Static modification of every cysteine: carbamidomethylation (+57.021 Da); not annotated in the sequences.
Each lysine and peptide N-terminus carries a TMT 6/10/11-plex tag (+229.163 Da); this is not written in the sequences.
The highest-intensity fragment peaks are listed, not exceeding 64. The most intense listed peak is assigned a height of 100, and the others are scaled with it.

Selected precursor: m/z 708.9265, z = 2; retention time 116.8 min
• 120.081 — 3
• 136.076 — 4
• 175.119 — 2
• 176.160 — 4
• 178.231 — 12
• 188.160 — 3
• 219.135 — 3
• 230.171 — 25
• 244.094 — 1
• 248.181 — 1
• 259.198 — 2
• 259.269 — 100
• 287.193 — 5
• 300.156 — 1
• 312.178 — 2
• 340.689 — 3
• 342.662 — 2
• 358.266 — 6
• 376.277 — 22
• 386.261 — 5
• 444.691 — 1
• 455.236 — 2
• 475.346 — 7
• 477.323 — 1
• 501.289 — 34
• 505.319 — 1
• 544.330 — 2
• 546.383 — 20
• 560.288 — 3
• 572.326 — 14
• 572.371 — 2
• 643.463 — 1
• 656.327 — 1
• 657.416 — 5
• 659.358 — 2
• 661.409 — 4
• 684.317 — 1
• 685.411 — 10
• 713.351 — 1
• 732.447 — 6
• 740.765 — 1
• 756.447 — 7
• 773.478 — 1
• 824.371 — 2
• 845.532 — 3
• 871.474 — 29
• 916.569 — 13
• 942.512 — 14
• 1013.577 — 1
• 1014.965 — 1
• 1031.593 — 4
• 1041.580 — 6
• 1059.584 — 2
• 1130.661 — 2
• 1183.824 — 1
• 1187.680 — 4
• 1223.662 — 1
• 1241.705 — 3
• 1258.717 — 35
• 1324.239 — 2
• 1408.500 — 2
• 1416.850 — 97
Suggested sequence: GVDALADAVK
Reliability: confident
Other possibilities: none
Elemental formula: C57[13C]8H111N13[15N]2O19 | Calculated monoisotopic mass: 1415.8390 Da | Error: -0.4 ppm | Cleavages seen: 9 of 9 | From protein: Chaperonin GroEL (groEL, P28598) | Protein positions: 18-27 | Observed mass: 1415.838 Da | Order not shown by the fragments: none
Annotation: tag ion = 230.171, a1 = 259.198, b1 = 287.193, int. DAL = 300.156, a2 = 358.266, y1 = 376.277, b2 = 386.261, y2 = 475.346, b3 = 501.289, a4 = 544.330, y3 = 546.383, b4 = 572.326, a5 = 657.416, y4 = 661.409, b5 = 685.411, y5 = 732.447, b6 = 756.447, y6 = 845.532, b7 = 871.474, y7 = 916.569, b8 = 942.512, y8-18 = 1013.577, y8 = 1031.593, b9 = 1041.580, y9 = 1130.661, prec = 1416.850

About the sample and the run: Taxon: Bacillus subtilis PY79. Digestion was done with trypsin. Data acquired on Orbitrap Fusion.